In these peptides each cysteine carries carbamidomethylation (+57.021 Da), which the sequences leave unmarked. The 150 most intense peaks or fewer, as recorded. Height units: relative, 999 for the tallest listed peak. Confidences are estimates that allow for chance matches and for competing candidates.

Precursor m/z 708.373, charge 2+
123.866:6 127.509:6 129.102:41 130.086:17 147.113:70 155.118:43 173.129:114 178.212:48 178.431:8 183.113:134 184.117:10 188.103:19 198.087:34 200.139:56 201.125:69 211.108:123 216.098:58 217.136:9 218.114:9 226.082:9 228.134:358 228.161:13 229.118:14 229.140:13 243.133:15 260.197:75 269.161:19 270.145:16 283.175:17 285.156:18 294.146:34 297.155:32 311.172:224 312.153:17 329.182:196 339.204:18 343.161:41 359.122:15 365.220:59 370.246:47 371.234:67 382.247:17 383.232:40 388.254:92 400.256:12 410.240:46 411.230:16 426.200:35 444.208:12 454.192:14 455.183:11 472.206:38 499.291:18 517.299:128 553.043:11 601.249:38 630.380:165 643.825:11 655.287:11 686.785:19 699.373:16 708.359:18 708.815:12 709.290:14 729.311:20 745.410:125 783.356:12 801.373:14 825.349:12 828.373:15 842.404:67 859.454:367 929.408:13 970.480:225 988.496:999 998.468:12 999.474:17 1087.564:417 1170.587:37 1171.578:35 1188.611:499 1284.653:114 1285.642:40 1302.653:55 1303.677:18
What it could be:
- LNTVENDLEQLK (0.99)
Modifications: none | Chemical formula: C60H102N16O23 | Cleavages seen: 11 of 11 | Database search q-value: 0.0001 | Protein's organism: Trichoplusia ni | Measured neutral mass: 1414.731 Da | Order taken from the database: none
Peak assignments:
147.113 → y1
260.197 → y2
388.254 → y3
517.299 → y4
630.380 → y5
745.410 → y6
859.454 → y7
988.496 → y8
1087.564 → y9
1188.611 → y10
1302.653 → y11
228.134 → b2
329.182 → b3
129.102 → y1-18
130.086 → y1-17
370.246 → y3-18
499.291 → y4-18
970.480 → y8-18
1284.653 → y11-18
211.108 → b2-17
311.172 → b3-18
312.153 → b3-17
410.240 → b4-18
200.139 → a2
699.373 → precursor-18(2+)
173.129 → internal TV-28
183.113 → internal TV-18
188.103 → internal NT-28
198.087 → internal NT-18
201.125 → internal TV
216.098 → internal NT
229.118 → internal VE
243.133 → internal LE
343.161 → internal VEN
359.122 → internal END
444.208 → internal NTVE
472.206 → internal ENDL
184.117 → internal TV-18 13C
229.140 → b2 13C

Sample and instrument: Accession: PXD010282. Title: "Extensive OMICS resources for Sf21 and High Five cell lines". Species in the dataset: Spodoptera frugiperda and Trichoplusia ni. Sample conditions: strain: High Five; material: cells; extract: tryptic peptides, high pH reversed-phase prefractionated; method: MaxQuant Andromeda peak list, HCD FTMS. Protein cleavage by trypsin. Peaks come from MaxQuant's processed lists, in which most multiply charged fragments are given as 1+.